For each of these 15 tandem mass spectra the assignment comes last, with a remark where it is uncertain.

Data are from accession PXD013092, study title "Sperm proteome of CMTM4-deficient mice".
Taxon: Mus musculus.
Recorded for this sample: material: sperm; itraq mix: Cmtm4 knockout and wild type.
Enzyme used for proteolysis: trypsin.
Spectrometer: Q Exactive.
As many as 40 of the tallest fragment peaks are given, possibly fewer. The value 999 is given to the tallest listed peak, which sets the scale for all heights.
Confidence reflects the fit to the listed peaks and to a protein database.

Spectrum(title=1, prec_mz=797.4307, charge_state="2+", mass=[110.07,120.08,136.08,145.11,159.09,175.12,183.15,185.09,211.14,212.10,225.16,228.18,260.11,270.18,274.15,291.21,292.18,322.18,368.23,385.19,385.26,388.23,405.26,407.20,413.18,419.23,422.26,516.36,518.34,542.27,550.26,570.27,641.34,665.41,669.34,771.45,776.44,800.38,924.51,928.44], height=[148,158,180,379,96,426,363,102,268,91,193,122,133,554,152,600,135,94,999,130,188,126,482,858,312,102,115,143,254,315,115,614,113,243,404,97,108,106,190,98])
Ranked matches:
* [+144.1021]-FDYVMQFLNK[+144.1021] at M+1 0.90
Formula: C70[13C]6H113N15[15N]2O18S; From protein: Glutaminase kidney isoform, mitochondrial (Gls, D3Z7P3)
Explained peaks:
y1: 291.21
y2: 405.26
y3: 518.34
y4: 665.41
y6: 924.51
b1: 292.18
b2: 407.20
b3: 570.27
b4: 669.34
b5: 800.38
b6: 928.44
y2-NH3: 388.23
y5-NH3: 776.44
a3: 542.27
a4: 641.34
internal MQ: 260.11
imm(F): 120.08
imm(Y): 136.08
tag ion: 145.11

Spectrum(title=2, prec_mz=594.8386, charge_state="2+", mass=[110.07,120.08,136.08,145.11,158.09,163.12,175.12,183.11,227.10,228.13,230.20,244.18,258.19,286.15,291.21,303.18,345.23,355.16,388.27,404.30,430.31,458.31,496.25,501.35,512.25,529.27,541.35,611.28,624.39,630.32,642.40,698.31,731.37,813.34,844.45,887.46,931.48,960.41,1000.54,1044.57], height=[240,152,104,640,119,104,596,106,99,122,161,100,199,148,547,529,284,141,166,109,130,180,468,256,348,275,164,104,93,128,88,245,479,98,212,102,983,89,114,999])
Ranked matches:
* [+144.1021]-LSITTPEQR 0.99
Formula: C48[13C]3H89N14[15N]O17; From protein: Coxsackievirus and adenovirus receptor homolog (Cxadr, P97792)
Explained peaks:
y1: 175.12
y2: 303.18
y4: 529.27
y5: 630.32
y6: 731.37
y7: 844.45
y8: 931.48
b1: 258.19
b2: 345.23
b3: 458.31
y1-NH3: 158.09
y2-NH3: 286.15
y4-NH3: 512.25
b4-H2O: 541.35
b5-H2O: 642.40
a1: 230.20
a3: 430.31
internal PE: 227.10
internal PEQ: 355.16
tag ion: 145.11

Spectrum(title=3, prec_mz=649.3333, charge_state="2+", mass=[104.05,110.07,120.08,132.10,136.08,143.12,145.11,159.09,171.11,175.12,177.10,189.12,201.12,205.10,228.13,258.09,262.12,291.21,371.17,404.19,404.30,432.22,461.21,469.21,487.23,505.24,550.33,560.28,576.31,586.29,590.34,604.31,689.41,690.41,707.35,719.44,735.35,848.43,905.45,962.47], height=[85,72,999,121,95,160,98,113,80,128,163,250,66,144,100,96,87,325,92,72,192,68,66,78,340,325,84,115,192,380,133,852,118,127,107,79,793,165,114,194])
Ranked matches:
* [+144.1021]-DGSTVMLGGFGL 0.99
Formula: C54[13C]3H92N13[15N]O18S
Explained peaks:
y1: 132.10
y2: 189.12
b3: 404.19
b4: 505.24
b5: 604.31
b6: 735.35
b7: 848.43
b8: 905.45
b9: 962.47
y2-H2O: 171.11
b4-H2O: 487.23
b5-H2O: 586.29
a5: 576.31
a6: 707.35
internal GF-CO: 177.10
internal TV: 201.12
internal GF: 205.10
internal LGG: 228.13
internal GGF: 262.12
imm(M): 104.05
imm(F): 120.08
tag ion: 145.11

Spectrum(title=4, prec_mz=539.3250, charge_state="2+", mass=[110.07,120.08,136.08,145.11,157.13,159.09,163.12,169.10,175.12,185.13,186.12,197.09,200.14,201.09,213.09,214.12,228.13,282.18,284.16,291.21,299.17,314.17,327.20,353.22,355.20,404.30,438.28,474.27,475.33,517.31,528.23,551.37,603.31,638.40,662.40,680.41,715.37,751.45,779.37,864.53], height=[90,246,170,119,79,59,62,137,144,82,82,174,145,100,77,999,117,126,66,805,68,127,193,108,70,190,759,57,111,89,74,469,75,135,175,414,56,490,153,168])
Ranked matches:
* VNLAELFK[+144.1021] 0.99
Formula: C48[13C]3H84N11[15N]O13; From protein: Peroxiredoxin-5, mitochondrial (Prdx5, P99029)
Explained peaks:
y1: 291.21
y2: 438.28
y3: 551.37
y4: 680.41
y5: 751.45
y6: 864.53
b2: 214.12
b3: 327.20
y4-H2O: 662.40
b2-NH3: 197.09
a2: 186.12
internal LA-CO: 157.13
internal LA: 185.13
internal NL-CO: 200.14
internal AE: 201.09
internal NL: 228.13
internal NLA: 299.17
internal LAE: 314.17
imm(F): 120.08
tag ion: 145.11

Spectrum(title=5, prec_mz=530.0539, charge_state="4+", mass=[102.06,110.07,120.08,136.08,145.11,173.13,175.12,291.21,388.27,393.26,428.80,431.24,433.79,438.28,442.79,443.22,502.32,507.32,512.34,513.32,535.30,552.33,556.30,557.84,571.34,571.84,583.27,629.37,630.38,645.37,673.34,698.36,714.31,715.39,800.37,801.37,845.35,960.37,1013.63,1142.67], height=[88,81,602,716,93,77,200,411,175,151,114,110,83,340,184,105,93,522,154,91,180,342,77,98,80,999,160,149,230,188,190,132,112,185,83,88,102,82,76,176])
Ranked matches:
* [+144.1021]-LK[+144.1021]PASVEEFLYNFK[+144.1021] 0.99
Formula: C93[13C]9H157N20[15N]3O25; From protein: Nipsnap homolog 3A (Nipsnap3a, B1AWZ3)
Explained peaks:
y1: 291.21
y2: 438.28
y3: 552.33
y4: 715.39
b5++: 393.26
b6++: 442.79
b7: 1013.63
b7++: 507.32
b8: 1142.67
b8++: 571.84
b9++: 645.37
y3-NH3: 535.30
y4-NH3: 698.36
b6-H2O++: 433.79
imm(E): 102.06
imm(F): 120.08
imm(Y): 136.08
tag ion: 145.11

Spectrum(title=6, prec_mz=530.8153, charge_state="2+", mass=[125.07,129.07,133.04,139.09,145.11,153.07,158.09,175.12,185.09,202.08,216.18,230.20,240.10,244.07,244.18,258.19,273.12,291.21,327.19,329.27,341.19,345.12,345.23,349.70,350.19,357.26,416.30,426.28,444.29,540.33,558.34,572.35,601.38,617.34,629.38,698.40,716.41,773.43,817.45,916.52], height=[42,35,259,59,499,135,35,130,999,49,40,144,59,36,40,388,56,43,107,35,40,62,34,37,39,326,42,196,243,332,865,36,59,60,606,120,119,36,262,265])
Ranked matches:
* [+144.1021]-VTVQNTVR 0.99
Formula: C42[13C]3H81N14[15N]O14
Explained peaks:
y1: 175.12
y5: 617.34
y6: 716.41
y7: 817.45
b1: 244.18
b2: 345.23
b3: 444.29
b4: 572.35
y1-NH3: 158.09
y6-H2O: 698.40
y6-H2O++: 349.70
y6-NH3++: 350.19
b3-H2O: 426.28
a1: 216.18
a3: 416.30
tag ion: 145.11

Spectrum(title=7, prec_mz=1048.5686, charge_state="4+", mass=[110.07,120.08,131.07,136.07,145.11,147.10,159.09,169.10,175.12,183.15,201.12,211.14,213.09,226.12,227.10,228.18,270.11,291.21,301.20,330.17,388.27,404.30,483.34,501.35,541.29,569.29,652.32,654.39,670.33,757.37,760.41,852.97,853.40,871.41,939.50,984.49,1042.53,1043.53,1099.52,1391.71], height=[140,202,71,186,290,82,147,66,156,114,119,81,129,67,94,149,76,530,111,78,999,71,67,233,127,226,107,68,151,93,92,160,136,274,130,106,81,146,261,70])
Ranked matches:
* [+144.1021]-YNFTSNIDLSPDGGGALDDLAHK[+144.1021]PLFLTVTEVLPK[+144.1021] at M+1 0.90
Formula: C183[13C]9H301N44[15N]3O57; From protein: Cilia- and flagella-associated protein 70 (Cfap70, D3YVL2)
Explained peaks:
y1: 291.21
y2: 388.27
y3: 501.35
b3: 569.29
b4: 670.33
b5: 757.37
b6: 871.41
b7: 984.49
b8: 1099.52
y3-H2O: 483.34
b4-H2O: 652.32
b6-H2O: 853.40
a3: 541.29
internal PL-CO: 183.15
internal LS: 201.12
internal PL: 211.14
internal PD: 213.09
internal PDG: 270.11
internal VTE: 330.17
imm(H): 110.07
imm(F): 120.08
imm(Y): 136.07
tag ion: 145.11

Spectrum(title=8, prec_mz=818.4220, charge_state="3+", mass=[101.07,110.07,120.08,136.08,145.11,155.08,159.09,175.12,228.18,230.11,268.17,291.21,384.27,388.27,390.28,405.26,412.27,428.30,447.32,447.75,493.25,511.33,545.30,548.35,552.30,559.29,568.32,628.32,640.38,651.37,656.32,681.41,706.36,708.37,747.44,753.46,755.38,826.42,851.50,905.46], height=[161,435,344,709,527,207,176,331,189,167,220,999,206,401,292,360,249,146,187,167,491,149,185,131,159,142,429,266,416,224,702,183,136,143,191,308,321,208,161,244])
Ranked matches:
* [+144.1021]-ITDAYLDQYLWYEADK[+144.1021]R at M+2 0.60
Explained peaks:
y1: 175.12
y2: 447.32
b4: 545.30
b5: 708.37
imm(Q): 101.07
imm(Y): 136.08
imm(W): 159.09
tag ion: 145.11

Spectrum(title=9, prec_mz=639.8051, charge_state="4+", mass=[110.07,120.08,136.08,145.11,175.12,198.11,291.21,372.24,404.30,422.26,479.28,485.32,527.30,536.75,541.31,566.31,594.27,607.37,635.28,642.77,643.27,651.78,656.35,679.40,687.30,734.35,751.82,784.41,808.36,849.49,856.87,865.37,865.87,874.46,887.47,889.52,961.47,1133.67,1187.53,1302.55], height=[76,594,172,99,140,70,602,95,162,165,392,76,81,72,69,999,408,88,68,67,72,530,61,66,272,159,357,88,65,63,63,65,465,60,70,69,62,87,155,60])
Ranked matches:
* [+144.1021]-RPEEQC[+57.0215]QDN[+0.9840]AELDFISGMK[+144.1021] 0.99
Formula: C101[13C]6H170N28[15N]2O38S2; From protein: A-kinase anchor protein 4 (Akap4, Q60662)
Explained peaks:
y1: 291.21
y2: 422.26
y3: 479.28
y4: 566.31
b3: 527.30
b4: 656.35
b5: 784.41
b7++: 536.75
b8: 1187.53
b8++: 594.27
b9: 1302.55
b9++: 651.78
b10++: 687.30
b11++: 751.82
b12++: 808.36
b13++: 865.87
y12-NH3++: 734.35
b9-H2O++: 642.77
b9-NH3++: 643.27
b13-H2O++: 856.87
imm(F): 120.08
tag ion: 145.11

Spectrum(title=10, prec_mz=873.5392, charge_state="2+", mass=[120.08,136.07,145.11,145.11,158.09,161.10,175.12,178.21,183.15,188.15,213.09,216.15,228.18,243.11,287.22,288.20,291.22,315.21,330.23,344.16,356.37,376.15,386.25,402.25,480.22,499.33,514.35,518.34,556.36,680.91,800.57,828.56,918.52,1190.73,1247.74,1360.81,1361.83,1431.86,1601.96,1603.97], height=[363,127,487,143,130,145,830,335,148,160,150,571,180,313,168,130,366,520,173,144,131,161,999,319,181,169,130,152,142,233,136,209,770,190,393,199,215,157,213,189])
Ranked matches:
* [+144.1021]-AVALGK[+144.1021]PILC[+57.0215]LFR 0.99
Formula: C76[13C]6H140N20[15N]2O17S; From protein: 5-hydroxymethyl-dUMP N-hydrolase (Dnph1, Q80VJ3)
Explained peaks:
y1: 175.12
y7: 918.52
y8: 1190.73
y9: 1247.74
y10: 1360.81
y10++: 680.91
y11: 1431.86
b1: 216.15
b2: 315.21
b3: 386.25
b4: 499.33
b5: 556.36
b6: 828.56
y1-NH3: 158.09
a1: 188.15
a2: 287.22
internal GK[+144.1021]: 330.23
internal ALGK[+144.1021]: 514.35
imm(F): 120.08
tag ion: 145.11

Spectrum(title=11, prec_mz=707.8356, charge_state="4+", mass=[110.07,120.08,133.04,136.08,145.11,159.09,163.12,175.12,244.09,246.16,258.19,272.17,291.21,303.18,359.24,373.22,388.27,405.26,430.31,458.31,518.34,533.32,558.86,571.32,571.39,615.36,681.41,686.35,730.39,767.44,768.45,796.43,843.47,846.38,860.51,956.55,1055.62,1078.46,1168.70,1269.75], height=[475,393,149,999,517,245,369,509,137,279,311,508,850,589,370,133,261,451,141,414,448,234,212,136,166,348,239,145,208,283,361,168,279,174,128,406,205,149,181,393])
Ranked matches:
* [+144.1021]-IPSEN[+0.9840]C[+57.0215]YSVYADQVNFDYLNK[+144.1021] 0.90
Formula: C121[13C]6H186N28[15N]2O41S; From protein: A-kinase anchor protein 4 (Akap4, Q60662)
Explained peaks:
y1: 291.21
y2: 405.26
y3: 518.34
y4: 681.41
y5: 796.43
b1: 258.19
b4: 571.32
b5: 686.35
b6: 846.38
b8-H2O: 1078.46
imm(F): 120.08
imm(C(cam)): 133.04
imm(Y): 136.08
tag ion: 145.11

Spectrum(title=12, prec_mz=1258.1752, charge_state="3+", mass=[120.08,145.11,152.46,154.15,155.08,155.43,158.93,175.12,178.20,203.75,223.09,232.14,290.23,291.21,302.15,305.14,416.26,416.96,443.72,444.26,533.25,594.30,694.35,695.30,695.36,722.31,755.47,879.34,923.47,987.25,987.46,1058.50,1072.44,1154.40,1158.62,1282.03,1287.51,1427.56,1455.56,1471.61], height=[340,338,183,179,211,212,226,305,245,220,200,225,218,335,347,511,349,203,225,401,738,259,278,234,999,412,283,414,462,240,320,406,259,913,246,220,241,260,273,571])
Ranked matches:
* [+144.1021]-C[+57.0215]VEGC[+57.0215]EC[+57.0215]DPGFILSGSEC[+57.0215]VPSSQC[+57.0215]GC[+57.0215]TSFQGR at M+1 0.90
Formula: C148[13C]3H235N44[15N]O56S6
Explained peaks:
y1: 175.12
y2: 232.14
y5: 594.30
y6: 695.36
y9: 1072.44
y11: 1287.51
y13: 1471.61
b1: 305.14
b3: 533.25
b6: 879.34
b8: 1154.40
b11: 1455.56
a11: 1427.56
internal PG: 155.08
internal PGF: 302.15
imm(F): 120.08
tag ion: 145.11

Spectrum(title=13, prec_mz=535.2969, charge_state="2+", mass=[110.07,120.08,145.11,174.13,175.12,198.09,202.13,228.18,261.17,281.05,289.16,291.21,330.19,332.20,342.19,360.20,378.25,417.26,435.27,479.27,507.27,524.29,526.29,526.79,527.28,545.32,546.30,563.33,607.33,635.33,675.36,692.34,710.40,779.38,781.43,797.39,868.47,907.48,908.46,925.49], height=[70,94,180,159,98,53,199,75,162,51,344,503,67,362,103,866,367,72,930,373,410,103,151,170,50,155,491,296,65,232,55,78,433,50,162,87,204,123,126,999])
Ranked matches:
* [+144.1021]-GSAFQGSK[+144.1021] 0.99
Formula: C41[13C]6H76N12[15N]2O14; From protein: EF-hand domain-containing family member B (Efhb, Q8CDU5)
Explained peaks:
y1: 291.21
y2: 378.25
y3: 435.27
y4: 563.33
y5: 710.40
y6: 781.43
y7: 868.47
b1: 202.13
b2: 289.16
b3: 360.20
b4: 507.27
b5: 635.33
b6: 692.34
b7: 779.38
y3-H2O: 417.26
y4-H2O: 545.32
y4-NH3: 546.30
b3-H2O: 342.19
a1: 174.13
a2: 261.17
a3: 332.20
a4: 479.27
a5: 607.33
precursor-H2O++: 526.29
precursor-NH3++: 526.79
imm(F): 120.08
tag ion: 145.11

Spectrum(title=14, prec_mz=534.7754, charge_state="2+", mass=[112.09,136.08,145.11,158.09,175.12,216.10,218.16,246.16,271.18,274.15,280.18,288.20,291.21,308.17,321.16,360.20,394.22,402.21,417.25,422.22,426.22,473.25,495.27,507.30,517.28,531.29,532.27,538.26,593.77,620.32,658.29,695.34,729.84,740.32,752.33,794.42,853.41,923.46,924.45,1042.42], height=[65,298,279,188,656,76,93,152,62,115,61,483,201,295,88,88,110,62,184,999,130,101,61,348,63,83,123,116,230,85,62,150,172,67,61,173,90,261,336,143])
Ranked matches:
* [+144.1021]-ALSDEAYR 0.98
Formula: C43[13C]3H73N12[15N]O16; From protein: Unconventional myosin-Ib (Myo1b, P46735)
Explained peaks:
y1: 175.12
y4: 538.26
y6: 740.32
y7: 853.41
b4: 531.29
y1-NH3: 158.09
y2-NH3: 321.16
imm(R-NH3): 112.09
imm(Y): 136.08
tag ion: 145.11

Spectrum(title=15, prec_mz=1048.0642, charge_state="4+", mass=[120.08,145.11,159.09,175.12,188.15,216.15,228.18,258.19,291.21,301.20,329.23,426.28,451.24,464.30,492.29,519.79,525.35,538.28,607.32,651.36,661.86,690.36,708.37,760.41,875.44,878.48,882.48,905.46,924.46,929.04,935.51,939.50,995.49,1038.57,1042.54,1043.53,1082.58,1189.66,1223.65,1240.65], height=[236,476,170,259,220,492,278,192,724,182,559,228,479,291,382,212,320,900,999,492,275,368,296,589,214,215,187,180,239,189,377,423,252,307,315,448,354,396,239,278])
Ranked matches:
* [+144.1021]-LPAVGGNEGVGQVIAVGSSVSALK[+144.1021]PGDWVIPAN[+0.9840]AGLGTWR 0.85
Formula: C183[13C]6H302N50[15N]2O55; From protein: Enoyl-[acyl-carrier-protein] reductase, mitochondrial (Mecr, Q9DCS3)
Explained peaks:
y1: 175.12
y7: 760.41
y8: 875.44
y10: 1043.53
b1: 258.19
b3: 426.28
b4: 525.35
b8: 882.48
b9: 939.50
b10: 1038.57
b12: 1223.65
imm(W): 159.09
tag ion: 145.11